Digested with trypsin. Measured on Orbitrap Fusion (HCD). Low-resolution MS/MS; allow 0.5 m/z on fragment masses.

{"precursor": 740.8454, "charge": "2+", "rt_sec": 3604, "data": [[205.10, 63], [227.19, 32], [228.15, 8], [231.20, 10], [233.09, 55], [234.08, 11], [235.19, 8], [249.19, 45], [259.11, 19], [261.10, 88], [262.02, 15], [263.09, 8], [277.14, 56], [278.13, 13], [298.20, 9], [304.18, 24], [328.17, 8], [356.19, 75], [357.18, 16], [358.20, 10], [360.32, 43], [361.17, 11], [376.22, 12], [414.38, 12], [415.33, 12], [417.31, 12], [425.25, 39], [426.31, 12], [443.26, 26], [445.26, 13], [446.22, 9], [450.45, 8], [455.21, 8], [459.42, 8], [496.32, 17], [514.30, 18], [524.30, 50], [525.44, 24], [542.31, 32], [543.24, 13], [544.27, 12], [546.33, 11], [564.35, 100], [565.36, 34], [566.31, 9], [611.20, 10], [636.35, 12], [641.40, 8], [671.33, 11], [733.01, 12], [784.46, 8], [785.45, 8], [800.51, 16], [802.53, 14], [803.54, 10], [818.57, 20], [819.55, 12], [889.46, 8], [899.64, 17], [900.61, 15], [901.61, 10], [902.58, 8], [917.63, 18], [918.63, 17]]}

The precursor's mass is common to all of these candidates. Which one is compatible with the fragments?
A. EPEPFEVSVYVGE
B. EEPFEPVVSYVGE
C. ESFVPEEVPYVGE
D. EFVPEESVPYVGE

EFVPEESVPYVGE, option D.

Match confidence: 0.99
Annotated peaks:
y2: 205.10
y3: 304.18
y5: 564.35
b2: 277.14
b3: 376.22
b8: 917.63
y5-H2O: 546.33
b2-H2O: 259.11
b4-H2O: 455.21
a2: 249.19
a4: 445.26
y5 13C: 565.36